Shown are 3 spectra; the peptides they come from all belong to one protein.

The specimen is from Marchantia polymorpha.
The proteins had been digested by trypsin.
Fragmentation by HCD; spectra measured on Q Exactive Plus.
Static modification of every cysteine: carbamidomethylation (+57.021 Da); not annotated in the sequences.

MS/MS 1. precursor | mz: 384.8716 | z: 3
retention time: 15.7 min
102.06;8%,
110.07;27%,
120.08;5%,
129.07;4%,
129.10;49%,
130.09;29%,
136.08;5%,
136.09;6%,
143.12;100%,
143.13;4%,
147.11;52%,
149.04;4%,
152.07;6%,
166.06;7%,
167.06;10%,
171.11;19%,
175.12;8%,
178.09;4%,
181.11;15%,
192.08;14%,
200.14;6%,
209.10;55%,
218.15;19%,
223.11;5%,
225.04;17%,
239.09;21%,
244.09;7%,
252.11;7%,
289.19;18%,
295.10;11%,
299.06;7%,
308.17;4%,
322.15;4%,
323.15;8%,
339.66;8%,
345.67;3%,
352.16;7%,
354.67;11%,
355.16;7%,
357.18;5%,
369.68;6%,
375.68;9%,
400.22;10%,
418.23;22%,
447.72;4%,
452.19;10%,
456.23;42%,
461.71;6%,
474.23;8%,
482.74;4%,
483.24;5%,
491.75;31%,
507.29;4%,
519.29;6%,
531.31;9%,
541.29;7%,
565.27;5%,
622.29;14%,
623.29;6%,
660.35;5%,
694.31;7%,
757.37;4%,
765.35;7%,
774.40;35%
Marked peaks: 147.11 y1; 218.15 y2; 289.19 y3; 418.23 y4; 531.31 y5; 660.35 y6; 774.40 y7; 456.23 y8^2+; 491.75 y9^2+; 541.29 y10^2+; 171.11 b2; 622.29 b6; 129.10 y1-18; 130.09 y1-17; 200.14 y2-18; 400.22 y4-18; 757.37 y7-17; 447.72 y8-17^2+; 482.74 y9-18^2+; 483.24 y9-17^2+; 143.12 a2; 181.11 internal AH-28; 209.10 internal AH; 244.09 internal NE; 252.11 internal HN; 308.17 internal VAH; 323.15 internal AHN; 357.18 internal NEI; 452.19 internal AHNE; 102.06 immonium E; 110.07 immonium H
Best hit: AVAHNEIEAAK
Confidence: almost certain

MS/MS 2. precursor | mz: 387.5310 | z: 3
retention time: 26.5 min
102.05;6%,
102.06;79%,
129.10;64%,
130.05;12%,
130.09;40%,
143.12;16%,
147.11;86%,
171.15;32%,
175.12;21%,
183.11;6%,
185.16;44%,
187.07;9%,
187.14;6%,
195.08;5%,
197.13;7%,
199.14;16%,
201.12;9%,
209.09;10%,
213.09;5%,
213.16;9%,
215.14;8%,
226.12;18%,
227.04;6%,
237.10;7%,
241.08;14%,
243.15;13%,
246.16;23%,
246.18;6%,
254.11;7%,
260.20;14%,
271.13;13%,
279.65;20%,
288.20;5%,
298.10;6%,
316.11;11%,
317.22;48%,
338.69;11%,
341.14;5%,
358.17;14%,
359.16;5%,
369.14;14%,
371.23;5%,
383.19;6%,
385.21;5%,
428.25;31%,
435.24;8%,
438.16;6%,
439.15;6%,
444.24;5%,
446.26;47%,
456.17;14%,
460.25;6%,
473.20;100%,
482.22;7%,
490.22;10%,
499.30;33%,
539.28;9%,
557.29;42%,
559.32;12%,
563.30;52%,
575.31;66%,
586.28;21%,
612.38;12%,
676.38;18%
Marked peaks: 147.11 y1; 260.20 y2; 317.22 y3; 446.26 y4; 575.31 y5; 243.15 b2; 358.17 b3; 473.20 b4; 237.10 b4^2+; 586.28 b5; 129.10 y1-18; 130.09 y1-17; 428.25 y4-18; 557.29 y5-18; 226.12 b2-17; 341.14 b3-17; 456.17 b4-17; 187.07 internal EG; 298.10 internal EEG-18; 316.11 internal EEG; 359.16 internal KDD; 102.06 immonium E
Best hit: NKDDIEEGLK
Confidence: almost certain

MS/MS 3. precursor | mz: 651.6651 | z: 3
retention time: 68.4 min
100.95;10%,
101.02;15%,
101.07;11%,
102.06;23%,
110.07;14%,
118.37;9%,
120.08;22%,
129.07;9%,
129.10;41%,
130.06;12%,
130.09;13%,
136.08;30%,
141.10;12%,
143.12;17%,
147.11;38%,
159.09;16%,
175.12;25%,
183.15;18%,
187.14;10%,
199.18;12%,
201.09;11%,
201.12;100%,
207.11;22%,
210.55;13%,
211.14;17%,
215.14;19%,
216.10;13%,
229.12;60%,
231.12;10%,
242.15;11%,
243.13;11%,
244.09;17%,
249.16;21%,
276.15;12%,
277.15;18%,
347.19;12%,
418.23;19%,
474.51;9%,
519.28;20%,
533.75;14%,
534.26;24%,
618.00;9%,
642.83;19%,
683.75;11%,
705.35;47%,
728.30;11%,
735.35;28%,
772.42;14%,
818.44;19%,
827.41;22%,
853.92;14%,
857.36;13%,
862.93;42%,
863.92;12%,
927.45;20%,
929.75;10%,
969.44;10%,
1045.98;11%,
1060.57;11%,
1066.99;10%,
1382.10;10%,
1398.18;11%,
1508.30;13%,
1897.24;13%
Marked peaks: 147.11 y1; 276.15 y2; 347.19 y3; 418.23 y4; 519.28 y5; 705.35 y6; 818.44 y7; 735.35 y12^2+; 827.41 y14^2+; 862.93 y15^2+; 927.45 y16^2+; 229.12 b2; 129.10 y1-18; 130.09 y1-17; 853.92 y15-18^2+; 201.12 a2; 201.09 internal EA; 242.15 internal QI; 101.07 immonium Q; 102.06 immonium E; 110.07 immonium H; 159.09 immonium W
Best hit: VEAALHEQEQIWTAAEK
Confidence: almost certain

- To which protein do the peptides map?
  Stomatal closure-related actin-binding protein 1 (AXG93_402s1170, A0A176WCP6).

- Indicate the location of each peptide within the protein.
  NKDDIEEGLK (117-126), AVAHNEIEAAK (172-182), VEAALHEQEQIWTAAEK (188-204).

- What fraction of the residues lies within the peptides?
  8% of the sequence (38 out of 487 residues).